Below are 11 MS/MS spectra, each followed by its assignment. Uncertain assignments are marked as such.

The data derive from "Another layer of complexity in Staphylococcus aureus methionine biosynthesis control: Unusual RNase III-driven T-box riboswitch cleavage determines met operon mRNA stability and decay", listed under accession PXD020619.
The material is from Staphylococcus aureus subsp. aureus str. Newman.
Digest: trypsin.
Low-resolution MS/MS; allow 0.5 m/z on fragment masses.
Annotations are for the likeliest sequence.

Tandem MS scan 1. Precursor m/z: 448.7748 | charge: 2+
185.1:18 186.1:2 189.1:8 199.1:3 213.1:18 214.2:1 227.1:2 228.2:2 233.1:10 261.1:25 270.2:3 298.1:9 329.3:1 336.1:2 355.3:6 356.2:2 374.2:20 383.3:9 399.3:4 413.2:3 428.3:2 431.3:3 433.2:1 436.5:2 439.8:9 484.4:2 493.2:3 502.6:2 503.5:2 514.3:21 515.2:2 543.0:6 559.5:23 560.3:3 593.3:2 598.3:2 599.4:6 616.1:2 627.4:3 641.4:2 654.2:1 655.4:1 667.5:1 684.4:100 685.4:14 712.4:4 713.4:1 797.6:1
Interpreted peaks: y1+ (185.1), y2+ (298.1), y3+ (413.2), y4+ (514.3), y5+ (627.4), y6+ (684.4), y7++ (399.3), b2+ (213.1), b3+ (270.2), b4+ (383.3), b6+ (599.4), b7+ (712.4), a4+ (355.3), precursor-H2O++ (439.8), y4+ 13C (515.2), y6+ 13C (685.4), b7+ 13C (713.4)
Peptide call: VIGITDLR[Label:13C(6)15N(4)] (very high)

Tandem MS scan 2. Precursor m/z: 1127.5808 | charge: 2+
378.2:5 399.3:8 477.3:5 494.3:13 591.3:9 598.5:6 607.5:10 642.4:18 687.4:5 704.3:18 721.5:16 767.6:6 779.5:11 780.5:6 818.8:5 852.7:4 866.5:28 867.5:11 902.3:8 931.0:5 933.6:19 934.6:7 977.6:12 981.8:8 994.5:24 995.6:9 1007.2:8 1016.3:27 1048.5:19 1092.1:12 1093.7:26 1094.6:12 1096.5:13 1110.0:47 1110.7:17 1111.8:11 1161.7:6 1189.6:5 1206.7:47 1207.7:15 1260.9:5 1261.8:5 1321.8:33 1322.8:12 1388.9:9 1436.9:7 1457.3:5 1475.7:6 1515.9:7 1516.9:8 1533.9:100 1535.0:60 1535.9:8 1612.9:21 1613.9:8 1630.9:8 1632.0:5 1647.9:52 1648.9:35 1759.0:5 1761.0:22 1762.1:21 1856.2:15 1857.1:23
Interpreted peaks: y3+ (399.3), y6+ (642.4), y7+ (779.5), y8+ (866.5), y9+ (994.5), y10+ (1093.7), y11+ (1206.7), y12+ (1321.8), y13+ (1436.9), y14+ (1533.9), y14++ (767.6), y15+ (1647.9), y16+ (1761.0), y19++ (1016.3), b5+ (494.3), b6+ (607.5), b7+ (721.5), b9+ (933.6), b10+ (1048.5), b11+ (1161.7), b12+ (1260.9), b13+ (1388.9), b14+ (1475.7), b15+ (1612.9), y9-NH3+ (977.6), y14-H2O+ (1515.9), y14-NH3+ (1516.9), y15-NH3+ (1630.9), y19-H2O++ (1007.2), b4-NH3+ (378.2), b5-NH3+ (477.3), b7-NH3+ (704.3), y7+ 13C (780.5), y8+ 13C (867.5), b9+ 13C (934.6), y9+ 13C (995.6), y10+ 13C (1094.6), y11+ 13C (1207.7), b12+ 13C (1261.8), y12+ 13C (1322.8), y14+ 13C (1535.0), b15+ 13C (1613.9), y15-NH3+ 13C (1632.0), y15+ 13C (1648.9), y16+ 13C (1762.1)
Peptide call: SK[Label:13C(6)15N(2)]GNVINPDDIVQSHGADTLR[Label:13C(6)15N(4)] (very high)

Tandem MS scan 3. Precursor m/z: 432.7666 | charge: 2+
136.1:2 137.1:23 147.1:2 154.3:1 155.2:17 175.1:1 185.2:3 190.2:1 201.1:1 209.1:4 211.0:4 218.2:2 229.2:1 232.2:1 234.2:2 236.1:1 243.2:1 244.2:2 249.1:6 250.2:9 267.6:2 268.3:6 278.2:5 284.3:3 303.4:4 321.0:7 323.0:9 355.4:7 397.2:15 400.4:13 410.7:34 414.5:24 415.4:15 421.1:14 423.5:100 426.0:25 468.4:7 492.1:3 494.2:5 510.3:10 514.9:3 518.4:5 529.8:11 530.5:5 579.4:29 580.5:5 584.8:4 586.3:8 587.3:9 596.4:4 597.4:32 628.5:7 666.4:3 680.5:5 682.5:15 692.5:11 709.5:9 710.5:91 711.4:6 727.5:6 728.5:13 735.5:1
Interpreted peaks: y1+ (155.2), y3+ (355.4), y4+ (468.4), y5+ (597.4), b3+ (397.2), b4+ (510.3), b6+ (710.5), b6-H2O+ (692.5), a6+ (682.5), b2-H2O+ or y2-H2O+ (250.2), b5-H2O+ or y5-H2O+ (579.4), precursor-H2O++ (423.5), b6+ 13C (711.4)
Peptide call: TR[Label:13C(6)15N(4)]ELSLK[Label:13C(6)15N(2)] (very high)

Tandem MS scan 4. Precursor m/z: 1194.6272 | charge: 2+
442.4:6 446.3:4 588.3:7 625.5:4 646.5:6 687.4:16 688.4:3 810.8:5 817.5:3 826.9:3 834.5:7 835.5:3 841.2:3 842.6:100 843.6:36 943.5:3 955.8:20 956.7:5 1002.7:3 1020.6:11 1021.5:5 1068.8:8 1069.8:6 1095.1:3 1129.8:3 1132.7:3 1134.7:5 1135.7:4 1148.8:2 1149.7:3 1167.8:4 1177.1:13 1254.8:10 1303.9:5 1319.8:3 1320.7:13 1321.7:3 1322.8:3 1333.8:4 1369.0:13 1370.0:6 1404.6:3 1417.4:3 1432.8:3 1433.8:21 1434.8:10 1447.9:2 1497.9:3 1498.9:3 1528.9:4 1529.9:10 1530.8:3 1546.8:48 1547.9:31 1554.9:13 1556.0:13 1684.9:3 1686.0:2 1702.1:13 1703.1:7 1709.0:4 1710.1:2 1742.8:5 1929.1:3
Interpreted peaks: y4+ (446.3), y6+ (646.5), y8+ (842.6), y9+ (955.8), y10+ (1068.8), y12+ (1254.8), y13+ (1369.0), y14+ (1497.9), y15+ (1554.9), y16+ (1702.1), y18+ (1929.1), b5+ (588.3), b6+ (687.4), b7+ (834.5), b9+ (1020.6), b10+ (1134.7), b12+ (1320.7), b13+ (1433.8), b14+ (1546.8), y16-NH3+ (1684.9), b4-H2O+ (442.4), b7-NH3+ (817.5), b9-H2O+ (1002.7), b14-H2O+ (1528.9), b14-NH3+ (1529.9), b6+ 13C (688.4), b7+ 13C (835.5), y8+ 13C (843.6), y9+ 13C (956.7), b9+ 13C (1021.5), y10+ 13C (1069.8), b10+ 13C (1135.7), b12+ 13C (1321.7), y13+ 13C (1370.0), b13+ 13C (1434.8), y14+ 13C (1498.9), b14-NH3+ 13C (1530.8), b14+ 13C (1547.9), y15+ 13C (1556.0), y16-NH3+ 13C (1686.0), y16+ 13C (1703.1)
Peptide call: [Carbamidomethyl]-IGMTQVFGENGELIPVTVVEAK (moderate)

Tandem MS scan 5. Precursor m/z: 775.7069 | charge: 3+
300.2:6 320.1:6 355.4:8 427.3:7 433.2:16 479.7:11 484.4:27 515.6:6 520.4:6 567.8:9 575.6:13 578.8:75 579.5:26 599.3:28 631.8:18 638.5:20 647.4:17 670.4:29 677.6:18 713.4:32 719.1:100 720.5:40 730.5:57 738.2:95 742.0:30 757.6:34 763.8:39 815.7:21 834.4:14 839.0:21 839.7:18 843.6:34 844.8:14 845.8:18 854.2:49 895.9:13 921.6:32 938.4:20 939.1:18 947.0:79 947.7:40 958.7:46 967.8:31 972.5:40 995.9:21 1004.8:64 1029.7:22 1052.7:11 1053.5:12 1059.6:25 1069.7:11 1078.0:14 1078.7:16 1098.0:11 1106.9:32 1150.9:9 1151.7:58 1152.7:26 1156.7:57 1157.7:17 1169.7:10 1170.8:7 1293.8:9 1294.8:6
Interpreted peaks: y3+ (355.4), y4+ (484.4), y5+ (599.3), y6+ (730.5), y7+ (843.6), y8+ (972.5), y9+ (1059.6), y10+ (1156.7), y10++ (578.8), y11+ (1293.8), y11++ (647.4), y14++ (854.2), y15++ (947.0), y16++ (1004.8), y16+++ (670.4), y17++ (1078.0), y17+++ (719.1), y18++ (1106.9), y18+++ (738.2), b4+ (433.2), b9+ (1169.7), b11++ (677.6), b12++ (742.0), b15++ (921.6), y11-H2O++ (638.5), y7+ 13C (844.8), y10+ 13C (1157.7), b9+ 13C (1170.8), y11+ 13C (1294.8)
Peptide call: LGFDWNYK[Label:13C(6)15N(2)]HPSEIMDEVAR[Label:13C(6)15N(4)] (very high)

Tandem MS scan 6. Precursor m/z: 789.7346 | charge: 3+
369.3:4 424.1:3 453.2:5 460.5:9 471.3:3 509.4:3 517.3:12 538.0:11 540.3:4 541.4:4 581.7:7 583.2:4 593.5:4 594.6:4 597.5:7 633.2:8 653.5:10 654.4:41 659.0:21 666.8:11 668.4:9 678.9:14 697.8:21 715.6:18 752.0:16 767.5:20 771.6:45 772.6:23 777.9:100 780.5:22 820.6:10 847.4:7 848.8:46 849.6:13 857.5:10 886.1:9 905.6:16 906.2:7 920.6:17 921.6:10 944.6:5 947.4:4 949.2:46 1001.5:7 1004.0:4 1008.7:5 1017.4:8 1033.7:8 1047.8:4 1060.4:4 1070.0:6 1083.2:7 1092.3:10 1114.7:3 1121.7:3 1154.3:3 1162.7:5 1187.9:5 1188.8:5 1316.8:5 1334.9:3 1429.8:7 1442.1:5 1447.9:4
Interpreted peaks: y3+ (369.3), y5+ (597.5), y6+ (654.4), y8+ (920.6), y9+ (1033.7), y9++ (517.3), y10+ (1162.7), y12++ (666.8), y14++ (752.0), y15++ (820.6), y16++ (848.8), y17++ (905.6), y18++ (949.2), y18+++ (633.2), y19+++ (678.9), y20+++ (697.8), b4+ (471.3), b14+ (1447.9), b16++ (857.5), b17++ (886.1), y19-H2O++ (1008.7), b4-H2O+ (453.2), b5-H2O+ (540.3), b8-H2O+ (847.4), b11-H2O++ (538.0), b13-H2O++ (659.0), b14-H2O++ (715.6), b21-H2O++ (1083.2), b10-H2O+ or y19++ (1017.4), b21++ or b11+ (1092.3), y8+ 13C (921.6)
Peptide call: EFGHSLGHGIGLEIHEGPMLAR[Label:13C(6)15N(4)] (very high)

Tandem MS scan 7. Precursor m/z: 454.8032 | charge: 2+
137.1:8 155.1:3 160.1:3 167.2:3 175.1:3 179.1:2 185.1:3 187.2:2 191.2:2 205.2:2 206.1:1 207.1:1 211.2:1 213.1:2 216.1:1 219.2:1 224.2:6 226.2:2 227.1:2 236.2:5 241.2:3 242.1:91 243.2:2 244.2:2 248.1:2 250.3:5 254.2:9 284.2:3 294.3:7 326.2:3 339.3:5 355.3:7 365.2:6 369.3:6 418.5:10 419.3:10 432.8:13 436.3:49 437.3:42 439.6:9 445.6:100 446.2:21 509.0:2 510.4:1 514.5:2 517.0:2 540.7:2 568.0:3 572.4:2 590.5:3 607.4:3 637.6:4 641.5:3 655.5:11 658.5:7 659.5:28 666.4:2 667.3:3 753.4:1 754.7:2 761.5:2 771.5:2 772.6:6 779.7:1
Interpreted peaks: y1+ (155.1), y2+ (254.2), y3+ (369.3), y6+ (659.5), y7+ (772.6), b2+ (250.3), b6+ (655.5), y2-H2O+ (236.2), y6-H2O+ (641.5), precursor-H2O++ (445.6)
Peptide call: K[Label:13C(6)15N(2)]LPGK[Label:13C(6)15N(2)]DVK[Label:13C(6)15N(2)] (very high)

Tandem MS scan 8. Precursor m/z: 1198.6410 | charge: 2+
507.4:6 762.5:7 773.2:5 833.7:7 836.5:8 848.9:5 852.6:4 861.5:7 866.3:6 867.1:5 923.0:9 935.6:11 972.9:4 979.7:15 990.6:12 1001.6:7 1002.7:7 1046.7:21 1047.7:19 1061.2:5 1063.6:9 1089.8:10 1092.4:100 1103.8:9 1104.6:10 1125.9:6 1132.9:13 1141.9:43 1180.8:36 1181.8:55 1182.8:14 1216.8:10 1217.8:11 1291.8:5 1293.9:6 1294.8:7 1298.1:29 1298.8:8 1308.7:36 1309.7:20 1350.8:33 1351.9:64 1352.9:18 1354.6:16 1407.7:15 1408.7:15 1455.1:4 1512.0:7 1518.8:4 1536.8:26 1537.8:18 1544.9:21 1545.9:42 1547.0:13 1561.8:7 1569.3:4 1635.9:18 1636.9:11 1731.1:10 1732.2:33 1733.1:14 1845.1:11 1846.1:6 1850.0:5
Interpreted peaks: y10+ (1180.8), y11+ (1293.9), y12+ (1350.8), y13+ (1544.9), y13++ (773.2), y14+ (1731.1), y14++ (866.3), y15++ (923.0), b8+ (1046.7), b9+ (1103.8), b10+ (1216.8)
Peptide call: DVPQIIWH[Carbamidomethyl]GLPLTEAFLFSR (low)

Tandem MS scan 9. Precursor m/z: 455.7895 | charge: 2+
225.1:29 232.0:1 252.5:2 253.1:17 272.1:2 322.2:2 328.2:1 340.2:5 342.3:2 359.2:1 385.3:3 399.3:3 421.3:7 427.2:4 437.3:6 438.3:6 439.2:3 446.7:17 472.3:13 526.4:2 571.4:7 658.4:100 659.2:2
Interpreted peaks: y2+ (272.1), y3+ (385.3), y4+ (472.3), y5+ (571.4), y6+ (658.4), b2+ (253.1), b3+ (340.2), b4+ (439.2), b5+ (526.4), b3-H2O+ (322.2), b4-H2O+ (421.3), a2+ (225.1), precursor-H2O++ (446.7), y6+ 13C (659.2)
Peptide call: [Delta:H(2)C(2)]-LISVSLPR (moderate)

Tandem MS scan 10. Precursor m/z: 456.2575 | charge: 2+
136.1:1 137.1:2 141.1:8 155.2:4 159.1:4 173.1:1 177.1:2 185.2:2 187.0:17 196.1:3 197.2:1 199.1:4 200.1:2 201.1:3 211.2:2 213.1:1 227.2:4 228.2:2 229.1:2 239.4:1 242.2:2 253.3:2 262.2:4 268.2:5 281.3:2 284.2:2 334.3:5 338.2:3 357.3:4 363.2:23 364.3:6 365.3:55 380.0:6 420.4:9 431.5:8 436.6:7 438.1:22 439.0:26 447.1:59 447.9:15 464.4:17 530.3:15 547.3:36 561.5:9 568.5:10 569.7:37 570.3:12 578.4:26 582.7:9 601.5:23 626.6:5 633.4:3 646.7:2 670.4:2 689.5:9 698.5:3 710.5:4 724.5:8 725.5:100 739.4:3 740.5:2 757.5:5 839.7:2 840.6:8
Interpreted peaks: y1+ (155.2), y2+ (268.2), y3+ (365.3), y4+ (464.4), y5+ (578.4), y6+ (725.5), y6++ (363.2), y7+ (840.6), b2+ (187.0), b3+ (334.3), b5+ (547.3), b7+ (757.5), b5-NH3+ (530.3), b7-H2O+ (739.4), a2+ (159.1), precursor-H2O++ (447.1)
Peptide call: ADFNVPLK[Label:13C(6)15N(2)] (very high)

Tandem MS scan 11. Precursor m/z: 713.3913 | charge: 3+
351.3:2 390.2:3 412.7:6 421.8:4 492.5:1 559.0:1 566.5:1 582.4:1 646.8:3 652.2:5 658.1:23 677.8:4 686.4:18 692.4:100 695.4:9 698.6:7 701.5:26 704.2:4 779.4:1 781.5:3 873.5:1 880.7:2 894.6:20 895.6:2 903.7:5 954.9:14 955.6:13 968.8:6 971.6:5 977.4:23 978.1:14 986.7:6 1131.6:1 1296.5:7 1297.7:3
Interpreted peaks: y2+ (351.3), y6++ (421.8), y9+++ (390.2), y17++ (986.7), y17+++ (658.1), b12+ (1296.5), b14++ (781.5), b16++ (894.6), b17++ or y17-H2O++ (977.4), b12+ 13C (1297.7)
Peptide call: R[Label:13C(6)15N(4)]VGGSNYQVPVEVR[Label:13C(6)15N(4)]PER[Label:13C(6)15N(4)]R[Label:13C(6)15N(4)] (moderate)